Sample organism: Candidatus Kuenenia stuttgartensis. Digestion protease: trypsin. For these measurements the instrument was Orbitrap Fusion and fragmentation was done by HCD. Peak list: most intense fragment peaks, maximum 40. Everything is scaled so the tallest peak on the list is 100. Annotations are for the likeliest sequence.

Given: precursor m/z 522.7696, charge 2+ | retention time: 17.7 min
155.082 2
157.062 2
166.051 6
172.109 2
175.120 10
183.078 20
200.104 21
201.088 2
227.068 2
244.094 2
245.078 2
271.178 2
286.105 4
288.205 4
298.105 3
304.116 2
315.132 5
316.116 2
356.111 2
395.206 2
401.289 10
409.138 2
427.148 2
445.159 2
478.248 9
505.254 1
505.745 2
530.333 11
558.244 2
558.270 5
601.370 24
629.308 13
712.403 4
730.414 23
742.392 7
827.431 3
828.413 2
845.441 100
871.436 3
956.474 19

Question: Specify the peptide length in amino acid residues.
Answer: It has 9 residues.

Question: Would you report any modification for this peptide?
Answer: No modifications to list.

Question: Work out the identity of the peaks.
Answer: 175.120 is y1, 288.205 is y2, 401.289 is y3, 530.333 is y4, 601.370 is y5, 730.414 is y6, 845.441 is y7, 200.104 is b2, 315.132 is b3, 271.178 is y2-NH3, 712.403 is y6-H2O, 827.431 is y7-H2O, 828.413 is y7-NH3, 956.474 is y8-NH3, 478.248 is y8-H2O^2+, 183.078 is b2-NH3, 298.105 is b3-NH3, 427.148 is b4-NH3, 172.109 is a2, 201.088 is int EA, 227.068 is int DE-H2O, 244.094 is int QD, 245.078 is int DE, 316.116 is int DEA, 445.159 is int DEAE

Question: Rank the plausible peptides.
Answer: AQDEAELIR 0.99

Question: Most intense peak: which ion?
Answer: You are looking at y7 at m/z 845.441, which corresponds to the last 7 residues (DEAELIR), charge 1+.

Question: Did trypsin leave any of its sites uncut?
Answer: No missed cleavages.

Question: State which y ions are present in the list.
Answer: y1, y2, y3, y4, y5, y6 and y7.

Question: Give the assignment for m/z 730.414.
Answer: For m/z 730.414, the assignment is y6: the last 6 residues (EAELIR), charge 1+.